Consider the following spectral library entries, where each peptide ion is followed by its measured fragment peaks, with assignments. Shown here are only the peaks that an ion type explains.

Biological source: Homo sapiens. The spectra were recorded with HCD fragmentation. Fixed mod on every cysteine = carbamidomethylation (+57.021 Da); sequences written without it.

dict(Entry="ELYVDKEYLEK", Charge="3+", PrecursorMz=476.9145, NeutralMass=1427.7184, msms=[(129.10, 225, "y1-H2O"), (130.09, 98, "y1-NH3"), (136.08, 999, "imm(Y)"), (147.11, 176, "y1"), (215.14, 232, "a2"), (225.12, 74, "b2-H2O"), (235.14, 347, "YV-CO internal"), (243.13, 51, "b2"), (244.13, 73, "DK internal"), (258.14, 120, "y2-H2O"), (263.14, 71, "YV internal"), (276.16, 94, "y2"), (293.11, 22, "EY internal"), (355.16, 29, "DKE-H2O internal"), (373.17, 43, "DKE internal"), (378.17, 25, "YVD internal"), (388.19, 92, "b3-H2O"), (389.24, 102, "y3"), (396.21, 41, "y9+++"), (396.71, 53, "y6-NH3++"), (405.22, 145, "y6++"), (406.20, 24, "b3"), (453.73, 56, "y7-H2O++"), (454.23, 81, "y7-NH3++"), (462.74, 417, "y7++"), (472.24, 24, "VDKE internal"), (503.27, 50, "y8-H2O++"), (512.27, 399, "y8++"), (536.23, 25, "DKEY internal"), (552.31, 175, "y4"), (584.80, 30, "y9-H2O++"), (593.80, 300, "y9++"), (663.33, 57, "y5-H2O"), (681.35, 179, "y5"), (809.44, 119, "y6"), (859.42, 34, "b7-H2O"), (906.46, 22, "y7-H2O"), (924.47, 263, "y7"), (1023.53, 41, "y8")])
Estimated probability: 99%